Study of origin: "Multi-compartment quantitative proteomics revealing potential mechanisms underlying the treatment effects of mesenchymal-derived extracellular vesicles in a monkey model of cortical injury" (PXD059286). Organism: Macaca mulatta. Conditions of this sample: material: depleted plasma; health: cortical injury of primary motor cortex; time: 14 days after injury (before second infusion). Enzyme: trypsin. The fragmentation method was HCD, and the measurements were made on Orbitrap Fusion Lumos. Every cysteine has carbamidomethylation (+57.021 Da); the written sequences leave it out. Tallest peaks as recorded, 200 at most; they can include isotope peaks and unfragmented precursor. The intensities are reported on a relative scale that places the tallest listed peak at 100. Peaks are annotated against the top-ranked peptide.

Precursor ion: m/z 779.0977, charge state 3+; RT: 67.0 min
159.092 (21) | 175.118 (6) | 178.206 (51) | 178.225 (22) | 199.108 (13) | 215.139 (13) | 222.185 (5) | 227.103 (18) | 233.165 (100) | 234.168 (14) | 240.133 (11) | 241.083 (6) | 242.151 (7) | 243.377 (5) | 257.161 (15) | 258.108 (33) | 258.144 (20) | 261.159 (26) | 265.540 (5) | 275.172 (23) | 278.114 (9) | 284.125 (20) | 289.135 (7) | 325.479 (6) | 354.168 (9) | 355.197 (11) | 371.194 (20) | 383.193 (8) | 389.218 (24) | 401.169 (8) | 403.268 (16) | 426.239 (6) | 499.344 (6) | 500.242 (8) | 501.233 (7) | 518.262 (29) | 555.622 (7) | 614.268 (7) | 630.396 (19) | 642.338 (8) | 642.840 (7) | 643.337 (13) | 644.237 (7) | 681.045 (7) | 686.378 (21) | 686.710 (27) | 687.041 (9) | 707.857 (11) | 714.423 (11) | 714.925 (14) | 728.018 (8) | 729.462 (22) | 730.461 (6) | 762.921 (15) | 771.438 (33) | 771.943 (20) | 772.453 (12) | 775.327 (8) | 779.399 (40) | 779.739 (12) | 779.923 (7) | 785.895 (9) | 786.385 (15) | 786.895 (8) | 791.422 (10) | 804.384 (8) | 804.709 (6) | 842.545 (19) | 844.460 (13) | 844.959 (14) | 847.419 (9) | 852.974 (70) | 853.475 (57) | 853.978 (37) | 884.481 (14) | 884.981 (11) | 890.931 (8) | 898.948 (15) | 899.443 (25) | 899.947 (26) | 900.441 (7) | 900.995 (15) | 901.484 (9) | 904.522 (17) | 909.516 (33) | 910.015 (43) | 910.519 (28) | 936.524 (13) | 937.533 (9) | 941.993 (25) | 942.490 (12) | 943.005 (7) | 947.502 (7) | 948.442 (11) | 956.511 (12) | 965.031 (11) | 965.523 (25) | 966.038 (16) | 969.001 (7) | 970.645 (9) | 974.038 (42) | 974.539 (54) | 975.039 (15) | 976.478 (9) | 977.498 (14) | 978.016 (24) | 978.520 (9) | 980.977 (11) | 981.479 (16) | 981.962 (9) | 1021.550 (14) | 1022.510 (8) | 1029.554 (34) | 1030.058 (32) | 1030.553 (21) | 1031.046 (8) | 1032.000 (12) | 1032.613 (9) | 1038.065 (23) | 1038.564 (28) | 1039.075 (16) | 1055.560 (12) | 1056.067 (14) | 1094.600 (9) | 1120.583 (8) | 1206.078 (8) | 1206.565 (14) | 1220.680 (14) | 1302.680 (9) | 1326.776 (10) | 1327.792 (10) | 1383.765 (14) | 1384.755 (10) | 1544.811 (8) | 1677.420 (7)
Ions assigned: y2 +QK (275.172); y3 +K (403.268); y5 +NL (630.396); y6 +V (729.462); y7 +I (842.545); y8 +K (970.645); y11 +NNQ (1326.776); y12(2+) +T (714.423); y13(2+) +N (771.438); y14(2+) +Y (852.974); y15(2+) +I (909.516); y16(2+) +E (974.038); y17(2+) +Q (1038.065); y18(2+) +L (1094.600); b2 +FL (261.159); b3 +Q (389.218); b4 +E (518.262); y2-H2O (257.161); y2-NH3 (258.144); y13-NH3(2+) (762.921); y15-NH3(2+) (900.995); y16-H2O(2+) (965.031); y16-NH3(2+) (965.523); y17-NH3(2+) (1029.554); b4-NH3 (501.233); a2 (233.165); internal LQ (242.151); internal QE (258.108); internal YN (278.114); internal LQE (371.194); a2+i (234.168); y12(2+)+i (714.925); y6+i (730.461); y13(2+)+i (771.943); y14(2+)+i (853.475); y14(2+)+2i (853.978); y15(2+)+i (910.015); y15(2+)+2i (910.519); y16(2+)+i (974.539); y16(2+)+2i (975.039); y17-NH3(2+)+i (1030.058); y17-NH3(2+)+2i (1030.553); y17(2+)+i (1038.564)
Likeliest peptide: FLQEIYNTNNQKIVNLKQK [near certain]
Modifications: none
Molecular formula: C105H171N29O31
Precursor error: +0.7 ppm
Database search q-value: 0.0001
Neutral mass: 2334.271 Da
Order not fixed by the main ion series: N9-Q11, N15-L16, Q18-K19